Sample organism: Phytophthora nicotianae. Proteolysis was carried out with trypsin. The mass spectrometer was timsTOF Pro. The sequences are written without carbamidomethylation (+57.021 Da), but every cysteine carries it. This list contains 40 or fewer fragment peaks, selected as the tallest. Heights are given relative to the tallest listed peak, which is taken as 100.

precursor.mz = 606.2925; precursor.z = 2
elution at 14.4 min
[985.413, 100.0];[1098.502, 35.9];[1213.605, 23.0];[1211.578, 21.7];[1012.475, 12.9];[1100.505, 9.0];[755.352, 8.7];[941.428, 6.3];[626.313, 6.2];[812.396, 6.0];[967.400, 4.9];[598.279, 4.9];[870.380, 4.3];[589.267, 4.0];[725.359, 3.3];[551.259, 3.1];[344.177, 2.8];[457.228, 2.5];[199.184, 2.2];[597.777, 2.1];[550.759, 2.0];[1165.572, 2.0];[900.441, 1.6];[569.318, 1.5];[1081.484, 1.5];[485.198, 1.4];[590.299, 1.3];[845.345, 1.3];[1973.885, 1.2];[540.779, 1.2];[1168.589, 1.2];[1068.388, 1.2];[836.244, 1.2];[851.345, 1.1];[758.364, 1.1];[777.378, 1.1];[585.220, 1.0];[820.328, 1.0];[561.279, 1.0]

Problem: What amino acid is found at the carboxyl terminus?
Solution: Lysine, i.e. K.

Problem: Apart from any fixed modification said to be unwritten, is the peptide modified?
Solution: Yes, the peptide bears deamidation on N3.

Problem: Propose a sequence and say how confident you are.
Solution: ILN[Deamidated]DEGGYTTK
Reliability: 0.99

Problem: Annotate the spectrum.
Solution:
a2	199.184
b4	457.228
precursor-NH3²⁺	597.777
y6	626.313
y7	755.352
y8	870.380
y9-H2O	967.400
y9	985.413
y10-NH3	1081.484
y10	1098.502
precursor	1211.578

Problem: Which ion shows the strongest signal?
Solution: Ion y9 is the peak at m/z 985.413: the last 9 residues (NDEGGYTTK), charge 1+.

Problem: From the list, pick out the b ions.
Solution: b4.

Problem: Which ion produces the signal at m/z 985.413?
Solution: Assignment for m/z 985.413: y9, i.e. the last 9 residues (NDEGGYTTK), charge 1+.